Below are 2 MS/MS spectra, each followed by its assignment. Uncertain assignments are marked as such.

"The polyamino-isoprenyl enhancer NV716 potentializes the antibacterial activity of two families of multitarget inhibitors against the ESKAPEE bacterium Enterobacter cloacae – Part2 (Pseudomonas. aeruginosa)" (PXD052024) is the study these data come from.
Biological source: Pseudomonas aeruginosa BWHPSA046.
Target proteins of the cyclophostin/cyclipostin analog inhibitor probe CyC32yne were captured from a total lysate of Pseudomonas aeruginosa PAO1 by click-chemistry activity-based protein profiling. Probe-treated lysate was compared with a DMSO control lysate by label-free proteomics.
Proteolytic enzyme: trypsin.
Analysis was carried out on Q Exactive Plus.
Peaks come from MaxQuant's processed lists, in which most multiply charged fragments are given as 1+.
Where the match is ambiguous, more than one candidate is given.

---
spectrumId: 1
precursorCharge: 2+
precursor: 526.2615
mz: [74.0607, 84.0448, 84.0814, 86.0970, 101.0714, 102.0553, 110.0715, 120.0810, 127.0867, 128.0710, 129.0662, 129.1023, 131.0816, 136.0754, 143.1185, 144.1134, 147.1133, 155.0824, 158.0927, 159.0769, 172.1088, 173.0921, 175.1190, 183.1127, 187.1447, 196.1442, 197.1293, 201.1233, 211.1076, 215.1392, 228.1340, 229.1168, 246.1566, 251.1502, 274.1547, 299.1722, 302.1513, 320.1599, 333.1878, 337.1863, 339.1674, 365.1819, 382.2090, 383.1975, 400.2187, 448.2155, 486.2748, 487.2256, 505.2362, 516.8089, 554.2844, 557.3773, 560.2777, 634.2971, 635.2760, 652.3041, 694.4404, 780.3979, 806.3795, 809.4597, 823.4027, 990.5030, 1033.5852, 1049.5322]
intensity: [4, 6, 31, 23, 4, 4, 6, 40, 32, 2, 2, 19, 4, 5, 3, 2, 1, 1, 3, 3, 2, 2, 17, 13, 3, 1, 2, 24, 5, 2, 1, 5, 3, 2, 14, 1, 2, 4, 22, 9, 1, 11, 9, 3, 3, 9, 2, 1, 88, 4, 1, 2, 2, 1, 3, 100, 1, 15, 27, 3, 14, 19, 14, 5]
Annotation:
m/z 175.1190: y1 +R
m/z 246.1566: y2 +A
m/z 333.1878: y3 +S
m/z 448.2155: y4 +D
m/z 505.2362: y5 +G
m/z 652.3041: y6 +F
m/z 823.4027: y7 +K(carb)
m/z 229.1168: b2 +EV
m/z 400.2187: b3 +K(carb)
m/z 158.0927: y1-NH3
m/z 487.2256: y5-H2O
m/z 634.2971: y6-H2O
m/z 635.2760: y6-NH3
m/z 211.1076: b2-H2O
m/z 382.2090: b3-H2O
m/z 102.0553: a1
m/z 201.1233: a2
m/z 131.0816: internal SA-CO
m/z 159.0769: internal SA
m/z 84.0448: Imm-E-H2O
m/z 120.0810: Imm-F
Assignment: EVK(carb)FGDSAR [90%]

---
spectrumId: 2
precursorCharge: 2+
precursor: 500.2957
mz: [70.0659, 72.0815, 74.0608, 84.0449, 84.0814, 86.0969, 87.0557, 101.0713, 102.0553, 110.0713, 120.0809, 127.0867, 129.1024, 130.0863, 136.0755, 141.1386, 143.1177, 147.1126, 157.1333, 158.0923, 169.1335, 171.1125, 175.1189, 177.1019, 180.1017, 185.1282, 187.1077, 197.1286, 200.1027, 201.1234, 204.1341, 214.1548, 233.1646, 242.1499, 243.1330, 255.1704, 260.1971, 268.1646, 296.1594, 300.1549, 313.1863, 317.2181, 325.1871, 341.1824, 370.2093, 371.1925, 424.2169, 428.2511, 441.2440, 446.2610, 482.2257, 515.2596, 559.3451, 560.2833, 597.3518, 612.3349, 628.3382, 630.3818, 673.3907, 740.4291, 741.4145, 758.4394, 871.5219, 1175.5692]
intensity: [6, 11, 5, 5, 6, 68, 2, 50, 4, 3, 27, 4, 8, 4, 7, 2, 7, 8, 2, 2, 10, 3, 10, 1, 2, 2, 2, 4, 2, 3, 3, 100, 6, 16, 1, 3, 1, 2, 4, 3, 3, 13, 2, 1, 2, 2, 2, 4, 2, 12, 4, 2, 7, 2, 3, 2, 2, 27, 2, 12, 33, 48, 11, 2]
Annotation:
m/z 147.1126: y1 +K
m/z 260.1971: y2 +L
m/z 317.2181: y3 +G
m/z 446.2610: y4 +E
m/z 559.3451: y5 +I
m/z 630.3818: y6 +A
m/z 758.4394: y7 +Q
m/z 871.5219: y8 +L
m/z 242.1499: b2 +(cam)-AL
m/z 370.2093: b3 +Q
m/z 441.2440: b4 +A
m/z 129.1024: y1-H2O
m/z 130.0863: y1-NH3
m/z 428.2511: y4-H2O
m/z 740.4291: y7-H2O
m/z 741.4145: y7-NH3
m/z 424.2169: b4-NH3
m/z 101.0713: a1
m/z 214.1548: a2
m/z 143.1177: internal GL-CO
m/z 157.1333: internal AI-CO
m/z 171.1125: internal GL
m/z 185.1282: internal AI
m/z 200.1027: internal QA
m/z 243.1330: internal IE
m/z 300.1549: internal IEG
m/z 313.1863: internal LQA
m/z 371.1925: internal AIEG
m/z 84.0449: Imm-E-H2O
m/z 84.0814: Imm-K-NH3
m/z 86.0969: Imm-L/I
m/z 102.0553: Imm-E
Assignment: (cam)-ALQAIEGLK [75%]